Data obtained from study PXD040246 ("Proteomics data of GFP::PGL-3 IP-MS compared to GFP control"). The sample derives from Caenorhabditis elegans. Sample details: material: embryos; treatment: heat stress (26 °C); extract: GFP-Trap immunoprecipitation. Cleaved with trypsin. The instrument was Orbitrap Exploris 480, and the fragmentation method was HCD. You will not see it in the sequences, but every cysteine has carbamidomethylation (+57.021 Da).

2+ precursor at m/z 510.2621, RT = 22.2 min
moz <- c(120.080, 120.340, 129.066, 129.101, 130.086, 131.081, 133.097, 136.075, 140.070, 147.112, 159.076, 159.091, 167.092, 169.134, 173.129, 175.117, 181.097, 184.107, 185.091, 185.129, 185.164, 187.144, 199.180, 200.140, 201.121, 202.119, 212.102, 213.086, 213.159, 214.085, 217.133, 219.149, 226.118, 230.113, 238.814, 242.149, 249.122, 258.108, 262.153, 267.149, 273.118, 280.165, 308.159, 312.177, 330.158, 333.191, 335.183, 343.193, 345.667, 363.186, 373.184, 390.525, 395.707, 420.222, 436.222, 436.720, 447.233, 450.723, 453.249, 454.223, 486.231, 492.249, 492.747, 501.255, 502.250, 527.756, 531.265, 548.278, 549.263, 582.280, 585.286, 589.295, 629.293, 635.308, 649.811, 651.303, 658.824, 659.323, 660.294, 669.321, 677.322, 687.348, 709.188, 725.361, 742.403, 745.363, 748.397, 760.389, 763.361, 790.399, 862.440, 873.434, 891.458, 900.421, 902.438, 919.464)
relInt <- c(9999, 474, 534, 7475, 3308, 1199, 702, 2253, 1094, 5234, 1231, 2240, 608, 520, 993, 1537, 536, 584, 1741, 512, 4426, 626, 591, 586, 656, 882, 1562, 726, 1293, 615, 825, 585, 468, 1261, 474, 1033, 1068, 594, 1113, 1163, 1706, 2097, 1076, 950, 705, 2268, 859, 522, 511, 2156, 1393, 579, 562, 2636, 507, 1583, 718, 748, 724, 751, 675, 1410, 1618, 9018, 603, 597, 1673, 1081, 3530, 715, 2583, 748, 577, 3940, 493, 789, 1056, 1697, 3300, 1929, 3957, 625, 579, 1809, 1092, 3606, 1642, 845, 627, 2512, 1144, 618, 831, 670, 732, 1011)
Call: QTIQESWK
Estimated confidence: 0.99
Alternatives: none found
Chemical formula: C45H70N12O15; Theoretical neutral mass: 1018.5084 Da; Precursor error: +1.3 ppm; Explained intensity: 39%; Backbone bonds with an ion: 7 of 7; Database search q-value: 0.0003; Species: Caenorhabditis elegans
Labelled peaks:
| m/z | ion |
|---|---|
| 129.101 | y1-H2O |
| 130.086 | y1-NH3 |
| 147.112 | y1 |
| 159.091 | immonium W |
| 202.119 | a2 |
| 212.102 | b2-H2O |
| 213.086 | b2-NH3 |
| 230.113 | b2 |
| 330.158 | y5-H2O²⁺ |
| 333.191 | y2 |
| 343.193 | b3 |
| 395.707 | y6²⁺ |
| 420.222 | y3 |
| 453.249 | b4-H2O |
| 454.223 | b4-NH3 |
| 501.255 | p-H2O²⁺ |
| 549.263 | y4 |
| 582.280 | b5-H2O |
| 660.294 | y5-NH3 |
| 669.321 | b6-H2O |
| 677.322 | y5 |
| 790.399 | y6 |
| 873.434 | y7-H2O |
| 891.458 | y7 |